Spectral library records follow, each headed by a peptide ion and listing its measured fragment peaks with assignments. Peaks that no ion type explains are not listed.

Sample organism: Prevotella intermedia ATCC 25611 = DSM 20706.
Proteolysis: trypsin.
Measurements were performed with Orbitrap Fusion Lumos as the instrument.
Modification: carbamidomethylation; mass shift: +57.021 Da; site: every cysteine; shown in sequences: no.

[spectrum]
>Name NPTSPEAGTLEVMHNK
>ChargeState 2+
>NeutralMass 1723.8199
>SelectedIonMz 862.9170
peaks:
1412.68 (Intensität 379) y(13)
1395.65 (Intensität 86) y(13)-17
1325.65 (Intensität 999) y(12)
1308.63 (Intensität 113) y(12)-17
1307.63 (Intensität 105) y(12)-18
1228.60 (Intensität 115) y(11)
1099.56 (Intensität 169) y(10)
1028.52 (Intensität 231) y(9)
971.50 (Intensität 94) y(8)
757.37 (Intensität 133) y(6)
698.34 (Intensität 128) y(13)-17^2+
663.33 (Intensität 244) y(12)^2+
628.32 (Intensität 147) y(5)
529.26 (Intensität 198) y(4)
400.18 (Intensität 94) b(4)
398.21 (Intensität 375) y(3)
382.17 (Intensität 217) b(4)-18
296.12 (Intensität 143) b(3)-17
295.14 (Intensität 221) b(3)-18
261.16 (Intensität 163) y(2)
227.10 (Intensität 105) internal PE
212.10 (Intensität 507) b(2)
199.11 (Intensität 120) internal PT
195.08 (Intensität 149) b(2)-17
184.11 (Intensität 140) a(2)
181.10 (Intensität 71) internal PT-18
110.07 (Intensität 68) immonium H
Chance of being right: 99%

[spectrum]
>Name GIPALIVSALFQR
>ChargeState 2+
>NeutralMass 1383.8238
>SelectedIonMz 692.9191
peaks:
1214.72 (Intensität 221) y(11)
1117.68 (Intensität 185) y(10)
1046.64 (Intensität 332) y(9)
933.55 (Intensität 559) y(8)
820.47 (Intensität 999) y(7)
721.40 (Intensität 650) y(6)
634.37 (Intensität 192) y(5)
452.29 (Intensität 130) b(5)
450.25 (Intensität 87) y(3)
424.29 (Intensität 93) a(5)
395.26 (Intensität 231) internal IPAL
339.20 (Intensität 167) b(4)
282.18 (Intensität 599) internal IPA
175.12 (Intensität 66) y(1)
169.10 (Intensität 512) internal PA
143.12 (Intensität 133) a(2)
141.10 (Intensität 97) internal PA-28
Chance of being right: 99%

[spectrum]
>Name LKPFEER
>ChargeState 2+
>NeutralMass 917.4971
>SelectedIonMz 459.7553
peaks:
677.32 (Intensität 999) y(5)
660.30 (Intensität 49) y(5)-17
580.27 (Intensität 111) y(4)
503.21 (Intensität 15) internal PFEE
433.20 (Intensität 50) y(3)
403.21 (Intensität 29) y(6)^2+
374.17 (Intensität 26) internal PFE
339.17 (Intensität 187) y(5)^2+
304.16 (Intensität 115) y(2)
245.13 (Intensität 27) internal PF
242.19 (Intensität 65) b(2)
225.16 (Intensität 25) b(2)-17
217.13 (Intensität 40) internal PF-28
175.12 (Intensität 97) y(1)
158.09 (Intensität 12) y(1)-17
120.08 (Intensität 34) immonium F
86.10 (Intensität 70) immonium L/I
84.08 (Intensität 65) immonium K-17
Chance of being right: 99%